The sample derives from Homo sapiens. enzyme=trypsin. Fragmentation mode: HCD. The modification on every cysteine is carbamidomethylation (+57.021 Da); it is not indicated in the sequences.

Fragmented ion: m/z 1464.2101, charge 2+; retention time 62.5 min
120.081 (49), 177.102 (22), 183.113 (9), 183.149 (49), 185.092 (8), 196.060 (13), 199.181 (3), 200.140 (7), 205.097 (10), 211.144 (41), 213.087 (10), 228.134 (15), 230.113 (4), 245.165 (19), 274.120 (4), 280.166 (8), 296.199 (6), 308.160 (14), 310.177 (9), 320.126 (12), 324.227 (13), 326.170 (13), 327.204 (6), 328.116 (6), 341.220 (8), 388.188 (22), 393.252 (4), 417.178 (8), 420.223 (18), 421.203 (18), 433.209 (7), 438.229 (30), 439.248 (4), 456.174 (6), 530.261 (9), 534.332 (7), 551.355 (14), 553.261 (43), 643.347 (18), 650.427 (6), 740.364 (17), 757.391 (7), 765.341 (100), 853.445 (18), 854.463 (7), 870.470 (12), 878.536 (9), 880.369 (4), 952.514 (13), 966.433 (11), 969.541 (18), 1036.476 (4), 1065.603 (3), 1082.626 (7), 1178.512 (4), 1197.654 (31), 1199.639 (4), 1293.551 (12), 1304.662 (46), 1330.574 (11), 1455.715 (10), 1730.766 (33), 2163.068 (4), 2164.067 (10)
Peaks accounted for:
310.177 y2
553.261 y4
765.341 y6
880.369 y7
1036.476 y8
1330.574 y10
1730.766 y14
1304.662 y22++
205.097 b2
320.126 b3
417.178 b4
530.261 b5
643.347 b6
757.391 b7
870.470 b8
969.541 b9
1082.626 b10
1197.654 b11
2163.068 b19
420.223 y3-H2O
421.203 y3-NH3
740.364 b7-NH3
853.445 b8-NH3
952.514 b9-NH3
1065.603 b10-NH3
177.102 a2
1455.715 precursor-NH3++
183.149 internal PL-CO
185.092 internal DP-CO
200.140 internal LN-CO
211.144 internal PL
213.087 internal DP
228.134 internal LN
324.227 internal PLL
326.170 internal DPL
327.204 internal NLV
328.116 internal DPD
341.220 internal LLN
456.174 internal PDDQ
551.355 internal PLLNL
650.427 internal PLLNLV
120.081 imm F
2164.067 b19 M+1
Top candidate: GFDPLLNLVLDGTIEYMRDPDDQYK, 0.99
Modifications: none
Molecular formula: C131H199N31O43S
Theoretical neutral mass: 2926.4059 Da
Mass error: -0.1 ppm
Explained intensity: 79%
Bond coverage: 16 of 24
From protein: U6 snRNA-associated Sm-like protein LSm7 (LSM7, Q9UK45)
Protein positions: 39-63
Precursor neutral mass: 2926.406 Da
Order not fixed by the main ion series: G1-F2, G12-E15, Y16-M17, P20-D21, D22-Q23, Y24-K25